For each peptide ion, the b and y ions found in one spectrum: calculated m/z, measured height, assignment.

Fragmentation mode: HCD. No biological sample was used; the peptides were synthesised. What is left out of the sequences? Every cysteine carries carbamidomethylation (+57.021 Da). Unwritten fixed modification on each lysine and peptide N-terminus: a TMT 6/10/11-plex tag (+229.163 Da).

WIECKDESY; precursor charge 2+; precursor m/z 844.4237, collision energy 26
269.113, 1 [y2+]
416.250, 31 [b1+]
529.334, 18 [b2+]
588.336, 12 [b5++]
645.849, 100 [b6++]
658.376, 19 [b3+]
710.371, 55 [b7++]
753.887, 36 [b8++]
818.407, 4 [b4+]
870.441, 7 [y5+]
1030.471, 17 [y6+]
1159.514, 25 [y7+]
1272.598, 24 [y8+]

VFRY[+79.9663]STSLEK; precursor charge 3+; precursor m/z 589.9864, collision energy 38
309.705, 3 [y3++]
316.708, 19 [b3++]
329.239, 27 [b1+]
376.276, 75 [y1+]
438.223, 10 [b4++]
476.307, 11 [b2+]
481.739, 10 [b5++]
505.318, 100 [y2+]
532.262, 15 [b6++]
575.778, 18 [b7++]
632.320, 9 [b8++]
646.826, 6 [y8++]
696.842, 27 [b9++]
705.434, 39 [y4+]
720.360, 26 [y9++]
893.514, 8 [y6+]
1136.544, 2 [y7+]
1263.634, 2 [b8+]
1392.676, 4 [b9+]

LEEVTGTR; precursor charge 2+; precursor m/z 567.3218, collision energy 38
175.119, 100 [y1+]
333.188, 6 [y3+]
343.254, 17 [b1+]
434.236, 7 [y4+]
472.297, 26 [b2+]
533.304, 21 [y5+]
601.339, 59 [b3+]
662.347, 20 [y6+]
700.408, 29 [b4+]
791.389, 23 [y7+]
801.456, 18 [b5+]
858.477, 27 [b6+]
959.525, 20 [b7+]